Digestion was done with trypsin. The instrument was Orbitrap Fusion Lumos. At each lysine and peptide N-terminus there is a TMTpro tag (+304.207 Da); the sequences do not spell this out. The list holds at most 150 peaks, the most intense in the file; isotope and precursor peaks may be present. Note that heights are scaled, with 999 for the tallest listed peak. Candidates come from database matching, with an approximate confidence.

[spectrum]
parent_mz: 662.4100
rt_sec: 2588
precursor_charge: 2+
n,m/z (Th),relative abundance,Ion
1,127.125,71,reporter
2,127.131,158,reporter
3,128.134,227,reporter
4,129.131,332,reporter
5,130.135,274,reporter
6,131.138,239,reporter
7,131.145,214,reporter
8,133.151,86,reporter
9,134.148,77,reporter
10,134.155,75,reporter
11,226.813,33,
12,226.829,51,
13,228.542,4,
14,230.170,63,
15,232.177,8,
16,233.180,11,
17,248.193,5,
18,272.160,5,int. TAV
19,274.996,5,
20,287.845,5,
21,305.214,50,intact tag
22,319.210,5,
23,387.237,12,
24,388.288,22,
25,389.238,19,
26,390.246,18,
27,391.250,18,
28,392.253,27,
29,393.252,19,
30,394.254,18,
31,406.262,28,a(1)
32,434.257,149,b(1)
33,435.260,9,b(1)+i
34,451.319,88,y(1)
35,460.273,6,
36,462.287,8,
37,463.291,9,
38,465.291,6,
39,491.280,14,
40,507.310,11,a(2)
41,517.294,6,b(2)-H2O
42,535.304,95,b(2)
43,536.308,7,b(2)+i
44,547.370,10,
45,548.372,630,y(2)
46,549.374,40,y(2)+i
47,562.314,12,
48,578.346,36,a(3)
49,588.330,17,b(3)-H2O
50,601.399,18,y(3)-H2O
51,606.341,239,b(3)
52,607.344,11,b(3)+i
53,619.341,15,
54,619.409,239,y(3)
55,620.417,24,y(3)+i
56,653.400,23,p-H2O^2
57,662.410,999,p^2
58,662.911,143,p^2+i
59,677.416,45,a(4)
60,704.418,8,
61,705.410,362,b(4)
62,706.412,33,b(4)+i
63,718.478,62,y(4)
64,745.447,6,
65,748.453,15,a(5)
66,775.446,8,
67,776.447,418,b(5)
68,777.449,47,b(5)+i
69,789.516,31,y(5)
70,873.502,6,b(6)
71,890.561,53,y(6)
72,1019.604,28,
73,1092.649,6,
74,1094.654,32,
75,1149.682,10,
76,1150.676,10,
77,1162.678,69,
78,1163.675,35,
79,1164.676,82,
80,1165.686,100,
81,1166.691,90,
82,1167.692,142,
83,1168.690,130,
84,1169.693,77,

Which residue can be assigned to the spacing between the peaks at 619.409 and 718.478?
Delta = 99.069; match: valine (V) (residue mass 99.068).

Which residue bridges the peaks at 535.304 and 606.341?
That is a gap of 71.037, so it matches alanine (A) (residue mass 71.037).

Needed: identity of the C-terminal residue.
Lysine (K).

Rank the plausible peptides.
Q[Deamidated]TAVAPK
ID confidence: secure
Lower-ranked matches: none

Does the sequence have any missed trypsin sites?
No missed sites.